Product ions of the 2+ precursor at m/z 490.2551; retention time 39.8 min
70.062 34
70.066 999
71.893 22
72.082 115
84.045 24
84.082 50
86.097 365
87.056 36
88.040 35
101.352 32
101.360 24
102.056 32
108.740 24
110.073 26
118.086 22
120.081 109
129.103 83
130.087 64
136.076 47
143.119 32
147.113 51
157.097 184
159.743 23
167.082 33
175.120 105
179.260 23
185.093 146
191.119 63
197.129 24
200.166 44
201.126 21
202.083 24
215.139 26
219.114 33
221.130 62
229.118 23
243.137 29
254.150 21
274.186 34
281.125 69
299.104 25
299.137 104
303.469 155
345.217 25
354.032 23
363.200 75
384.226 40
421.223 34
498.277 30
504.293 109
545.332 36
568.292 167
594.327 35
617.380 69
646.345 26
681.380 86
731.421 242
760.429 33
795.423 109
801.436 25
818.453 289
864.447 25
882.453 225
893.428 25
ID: PSNLFM(+15.99)VR
Probability: 99%
Chemical formula: C43H70N12O12S | Calculated mass: 978.4957 Da | Explained intensity: 70% | Bonds covered: 7 of 7 | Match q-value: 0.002 | Protein match: 26S proteasome non-ATPase regulatory subunit 2 (Rpn1, Q9VW54) | Location: 767-774 | Measured neutral mass: 978.496 Da | Order not shown by the fragments: none
Peak labels:
70.062 34 ?
70.066 999 P immonium
71.893 22 ?
72.082 115 V immonium
84.045 24 ?
84.082 50 ?
86.097 365 L/I immonium
87.056 36 N immonium
88.040 35 ?
101.352 32 ?
101.360 24 ?
102.056 32 ?
108.740 24 ?
110.073 26 ?
118.086 22 ?
120.081 109 F immonium
129.103 83 ?
130.087 64 ?
136.076 47 ?
143.119 32 ?
147.113 51 ?
157.097 184 a2
159.743 23 ?
167.082 33 b2-18
175.120 105 y1
179.260 23 ?
185.093 146 b2
191.119 63 ?
197.129 24 ?
200.166 44 ?
201.126 21 ?
202.083 24 int(SN)
215.139 26 ?
219.114 33 ?
221.130 62 ?
229.118 23 ?
243.137 29 ?
254.150 21 ?
274.186 34 y2
281.125 69 b3-18
299.104 25 ?
299.137 104 b3
303.469 155 ?
345.217 25 ?
354.032 23 ?
363.200 75 ?
384.226 40 ?
421.223 34 y3
498.277 30 ?
504.293 109 y4-64
545.332 36 ?
568.292 167 y4
594.327 35 ?
617.380 69 y5-64
646.345 26 ?
681.380 86 y5
731.421 242 y6-64
760.429 33 ?
795.423 109 y6
801.436 25 ?
818.453 289 y7-64
864.447 25 y7-18
882.453 225 y7
893.428 25 ?

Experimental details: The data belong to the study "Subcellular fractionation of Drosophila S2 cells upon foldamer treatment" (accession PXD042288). The sample derives from Drosophila melanogaster. Sample conditions: material: cultured cells; medium: Schneider's Drosophila medium; time: 48 h. The digestion used trypsin. Spectra were acquired by HCD fragmentation; the instrument was Q Exactive HF.